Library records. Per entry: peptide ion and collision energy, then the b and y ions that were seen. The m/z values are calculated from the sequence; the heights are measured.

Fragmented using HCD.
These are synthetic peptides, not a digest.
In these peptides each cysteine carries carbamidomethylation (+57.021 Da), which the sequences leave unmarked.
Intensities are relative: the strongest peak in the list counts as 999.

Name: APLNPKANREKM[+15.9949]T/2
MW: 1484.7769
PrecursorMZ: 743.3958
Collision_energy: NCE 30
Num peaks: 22
169.097 320 b2
267.101 90 y2
282.181 160 b3
395.196 70 y3
396.224 679 b4
497.261 60 y8^2
524.238 30 y4
545.787 300 y9^2
602.809 569 y10^2
610.349 300 b11^2
621.372 40 b6
659.351 200 y11^2
683.867 220 b12^2
707.877 539 y12^2
794.383 120 y6
865.420 220 y7
962.553 40 b9
993.515 80 y8
1090.567 999 y9
1204.610 200 y10
1219.691 40 b11
1317.694 130 y11

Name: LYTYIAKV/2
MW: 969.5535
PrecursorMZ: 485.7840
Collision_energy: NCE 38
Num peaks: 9
118.086 360 y1
246.181 999 y2
277.155 509 b2
317.218 689 y3
378.202 609 b3
430.302 320 y4
593.366 90 y5
694.413 250 y6
857.477 110 y7

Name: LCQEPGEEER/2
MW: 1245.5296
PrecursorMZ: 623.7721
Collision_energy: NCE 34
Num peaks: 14
175.119 70 y1
274.122 210 b2
304.162 90 y2
358.664 100 y6^2
402.181 70 b3
433.204 50 y3
531.223 30 b4
562.247 10 y4
567.230 20 y9^2
619.268 80 y5
716.321 999 y6
845.364 210 y7
973.422 320 y8
1133.453 50 y9

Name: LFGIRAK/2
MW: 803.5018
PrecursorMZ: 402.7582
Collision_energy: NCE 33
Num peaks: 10
147.113 10 y1
218.150 20 y2
261.160 30 b2
272.682 10 y5^2
318.181 20 b3
346.216 100 y6^2
374.251 30 y3
487.335 40 y4
544.357 999 y5
691.425 599 y6